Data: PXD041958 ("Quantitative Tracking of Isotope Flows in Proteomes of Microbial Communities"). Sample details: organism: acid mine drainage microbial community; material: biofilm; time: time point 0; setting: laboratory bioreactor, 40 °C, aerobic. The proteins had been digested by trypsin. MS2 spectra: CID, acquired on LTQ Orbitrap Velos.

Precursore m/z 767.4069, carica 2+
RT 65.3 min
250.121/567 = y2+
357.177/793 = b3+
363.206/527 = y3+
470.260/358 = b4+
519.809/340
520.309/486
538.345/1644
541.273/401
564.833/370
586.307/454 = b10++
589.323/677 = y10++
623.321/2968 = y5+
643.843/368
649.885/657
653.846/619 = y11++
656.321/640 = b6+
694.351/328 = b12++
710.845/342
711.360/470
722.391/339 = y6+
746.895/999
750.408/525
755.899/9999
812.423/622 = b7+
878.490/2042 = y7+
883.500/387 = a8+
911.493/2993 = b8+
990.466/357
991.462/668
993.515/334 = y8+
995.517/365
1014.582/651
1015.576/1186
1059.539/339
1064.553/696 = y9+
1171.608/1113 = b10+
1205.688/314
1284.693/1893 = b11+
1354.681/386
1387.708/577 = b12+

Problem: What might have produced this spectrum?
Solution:
1. INEIADRVPYICK	near certain, 98%

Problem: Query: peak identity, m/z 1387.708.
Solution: The peak at m/z 1387.708 is b12+: the first 12 residues (INEIADRVPYIC), charge 1+.